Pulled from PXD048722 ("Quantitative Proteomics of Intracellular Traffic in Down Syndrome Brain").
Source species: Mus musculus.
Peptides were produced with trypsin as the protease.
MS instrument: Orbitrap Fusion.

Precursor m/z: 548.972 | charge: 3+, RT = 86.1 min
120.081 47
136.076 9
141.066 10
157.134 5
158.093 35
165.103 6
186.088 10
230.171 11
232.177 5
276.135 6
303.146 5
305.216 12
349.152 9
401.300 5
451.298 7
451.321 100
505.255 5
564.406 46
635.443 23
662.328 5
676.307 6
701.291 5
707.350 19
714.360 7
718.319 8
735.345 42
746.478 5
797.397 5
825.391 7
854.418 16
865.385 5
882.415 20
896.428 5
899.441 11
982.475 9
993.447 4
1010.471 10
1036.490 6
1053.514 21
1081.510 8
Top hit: NAYRTEFQALK(tmtpro)
Certainty: near certain
Other candidates: none in contention
Backbone bonds with an ion: 8 of 10 | Source protein: Neurabin-1 (Ppp1r9a, H3BJD6) | Measured neutral mass: 1643.894 Da | Order not fixed by the main ion series: N1-A2, T5-E6
Interpreted peaks: F immonium 120.081, Y immonium 136.076, a2 158.093, b2 186.088, int. FQ 276.135, tag ion 305.216, b3 349.152, y1 451.321, b4 505.255, y2 564.406, y3 635.443, a6 707.350, b6-NH3 718.319, b6 735.345, y4-NH3 746.478, a7 854.418, b7-NH3 865.385, b7 882.415, a8 982.475, b8-NH3 993.447, b8 1010.471, a9 1053.514, b9 1081.510